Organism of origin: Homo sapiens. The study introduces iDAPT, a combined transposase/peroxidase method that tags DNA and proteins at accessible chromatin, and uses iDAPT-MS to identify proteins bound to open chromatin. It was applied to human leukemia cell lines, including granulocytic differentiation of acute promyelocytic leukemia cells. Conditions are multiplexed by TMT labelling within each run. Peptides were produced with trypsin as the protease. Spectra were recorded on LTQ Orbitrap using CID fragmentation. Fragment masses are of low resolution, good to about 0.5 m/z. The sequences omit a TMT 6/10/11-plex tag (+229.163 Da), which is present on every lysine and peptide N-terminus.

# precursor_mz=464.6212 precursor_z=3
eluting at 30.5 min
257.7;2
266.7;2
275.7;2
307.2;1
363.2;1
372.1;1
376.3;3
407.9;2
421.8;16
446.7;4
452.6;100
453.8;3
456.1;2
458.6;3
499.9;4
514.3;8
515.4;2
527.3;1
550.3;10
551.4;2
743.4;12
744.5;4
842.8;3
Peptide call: ILATDVSSK
Est. probability: 99%
Competing matches: none
Molecular formula: C56[13C]8H112N12[15N]2O19
Calculated monoisotopic mass: 1390.8437 Da
Backbone bonds with an ion: 4 of 8
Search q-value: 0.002
From protein: Centromere protein C (CENPC, Q03188)
Protein positions: 120-128
Fragment matches: y1 376.3, b6^2 421.8, parent-H2O^3 458.6, b8-H2O^2 499.9, b3 527.3, y3 550.3, y3 M+1 551.4, b5 743.4, b5 M+1 744.5